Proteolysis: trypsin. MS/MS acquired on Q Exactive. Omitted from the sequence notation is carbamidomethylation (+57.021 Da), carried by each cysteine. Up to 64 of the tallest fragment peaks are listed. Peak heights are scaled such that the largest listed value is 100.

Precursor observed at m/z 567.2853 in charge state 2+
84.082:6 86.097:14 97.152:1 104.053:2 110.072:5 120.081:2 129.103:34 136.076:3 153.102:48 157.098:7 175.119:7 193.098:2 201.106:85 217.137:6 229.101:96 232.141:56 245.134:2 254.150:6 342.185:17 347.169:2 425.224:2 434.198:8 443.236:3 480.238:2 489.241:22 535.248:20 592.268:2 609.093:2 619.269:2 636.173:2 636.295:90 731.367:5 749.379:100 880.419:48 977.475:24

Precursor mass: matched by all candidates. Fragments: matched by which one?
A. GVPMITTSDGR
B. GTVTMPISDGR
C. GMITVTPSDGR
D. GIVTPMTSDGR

A - GVPMITTSDGR.

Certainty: 0.99
Peak labels: [(175.119, "y1"), (232.141, "y2"), (347.169, "y3"), (434.198, "y4"), (535.248, "y5"), (636.295, "y6"), (749.379, "y7"), (880.419, "y8"), (977.475, "y9"), (489.241, "y9++"), (157.098, "b2"), (254.150, "b3"), (619.269, "y6-NH3"), (731.367, "y7-H2O"), (480.238, "y9-H2O++"), (129.103, "a2"), (201.106, "internal-PM-CO"), (217.137, "internal-MI-CO"), (229.101, "internal-PM"), (245.134, "internal-MI"), (342.185, "internal-PMI"), (443.236, "internal-PMIT"), (86.097, "immonium L/I"), (104.053, "immonium M")]